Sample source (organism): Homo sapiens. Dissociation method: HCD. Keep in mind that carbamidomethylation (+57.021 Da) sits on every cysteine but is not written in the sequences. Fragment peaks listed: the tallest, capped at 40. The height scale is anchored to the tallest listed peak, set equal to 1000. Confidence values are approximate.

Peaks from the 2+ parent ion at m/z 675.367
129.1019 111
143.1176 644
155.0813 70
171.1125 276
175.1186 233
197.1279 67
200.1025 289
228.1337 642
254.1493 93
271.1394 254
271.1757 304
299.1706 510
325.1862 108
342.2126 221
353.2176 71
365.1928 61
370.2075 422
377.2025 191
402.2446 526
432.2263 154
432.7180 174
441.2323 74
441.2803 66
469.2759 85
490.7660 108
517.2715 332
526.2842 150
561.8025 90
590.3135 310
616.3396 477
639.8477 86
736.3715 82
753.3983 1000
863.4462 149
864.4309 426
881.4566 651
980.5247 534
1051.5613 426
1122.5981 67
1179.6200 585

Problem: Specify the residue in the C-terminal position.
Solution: R = arginine.

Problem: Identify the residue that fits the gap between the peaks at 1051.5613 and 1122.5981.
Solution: Delta = 71.0368; match: alanine (A) (residue mass 71.0371).

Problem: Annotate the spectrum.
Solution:
y1+ +R 175.1186
y3+ +NL 402.2446
y4+ +D 517.2715
y5+ +V 616.3396
y6+ +H 753.3983
y6++ 377.2025
y7+ +Q 881.4566
y7++ 441.2323
y8+ +V 980.5247
y8++ 490.7660
y9+ +A 1051.5613
y9++ 526.2842
y10+ +A 1122.5981
y10++ 561.8025
y11+ +G 1179.6200
y11++ 590.3135
y12++ +V 639.8477
b2+ +AV 171.1125
b3+ +G 228.1337
b4+ +A 299.1706
b5+ +A 370.2075
b6+ +V 469.2759
y2-NH3+ 271.1757
y6-NH3+ 736.3715
y7-H2O+ 863.4462
y7-NH3+ 864.4309
y7-H2O++ 432.2263
y7-NH3++ 432.7180
a2+ 143.1176
a5+ 342.2126
a6+ 441.2803
internal-GAA 200.1025
internal-VQH 365.1928

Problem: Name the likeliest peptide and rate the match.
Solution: AVGAAVQHVDNLR (near certain)

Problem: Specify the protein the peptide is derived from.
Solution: Hemoglobin subunit mu (HBM, Q6B0K9), residues 65 to 77.

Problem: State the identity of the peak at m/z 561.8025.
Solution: At m/z 561.8025: y10++, corresponding to the last 10 residues (AAVQHVDNLR), charge 2+.

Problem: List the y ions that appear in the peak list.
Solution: y1, y3, y4, y5, y6, y7, y8, y9, y10, y11 and y12.